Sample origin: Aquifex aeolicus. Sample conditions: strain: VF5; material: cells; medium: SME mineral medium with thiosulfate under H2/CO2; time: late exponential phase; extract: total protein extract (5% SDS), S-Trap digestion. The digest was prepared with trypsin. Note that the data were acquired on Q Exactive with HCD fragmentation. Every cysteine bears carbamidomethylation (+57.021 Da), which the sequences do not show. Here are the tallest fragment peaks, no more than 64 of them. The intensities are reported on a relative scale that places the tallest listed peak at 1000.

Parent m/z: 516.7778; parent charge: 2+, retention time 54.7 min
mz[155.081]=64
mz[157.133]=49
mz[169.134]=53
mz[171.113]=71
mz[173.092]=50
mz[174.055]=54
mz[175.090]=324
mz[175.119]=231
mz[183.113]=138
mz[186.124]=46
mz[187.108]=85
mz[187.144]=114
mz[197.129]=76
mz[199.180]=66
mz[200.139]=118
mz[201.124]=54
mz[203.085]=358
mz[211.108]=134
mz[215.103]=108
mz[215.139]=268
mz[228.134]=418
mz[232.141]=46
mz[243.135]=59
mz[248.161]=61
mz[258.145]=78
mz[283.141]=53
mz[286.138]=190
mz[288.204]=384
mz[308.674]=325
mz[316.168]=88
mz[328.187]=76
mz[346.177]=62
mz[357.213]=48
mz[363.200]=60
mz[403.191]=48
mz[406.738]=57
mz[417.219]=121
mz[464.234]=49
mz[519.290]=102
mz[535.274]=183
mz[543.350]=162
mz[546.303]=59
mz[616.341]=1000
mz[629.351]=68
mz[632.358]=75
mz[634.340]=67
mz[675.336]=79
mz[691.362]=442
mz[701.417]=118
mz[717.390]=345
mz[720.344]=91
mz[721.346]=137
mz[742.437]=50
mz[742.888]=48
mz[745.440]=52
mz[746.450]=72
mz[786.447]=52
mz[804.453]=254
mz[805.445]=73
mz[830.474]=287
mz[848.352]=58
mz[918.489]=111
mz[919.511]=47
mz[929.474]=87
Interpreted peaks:
175.119,y1 +R
363.200,y3 +ST
519.290,y5 +GV
616.341,y6 +P
308.674,y6++
717.390,y7 +T
830.474,y8 +L
203.085,b2 +AM
316.168,b3 +L
417.219,b4 +T
346.177,y3-NH3
406.738,y8-H2O++
175.090,a2
Proposed peptides: {"AMLTPGVSTR": "confident"}
Chemical formula: C43H77N13O14S
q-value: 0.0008
Protein match: Valine--tRNA ligase (valS, O67411)
Location: 683-692
Organism: Aquifex aeolicus
Peptide ends: one end was not made by the enzyme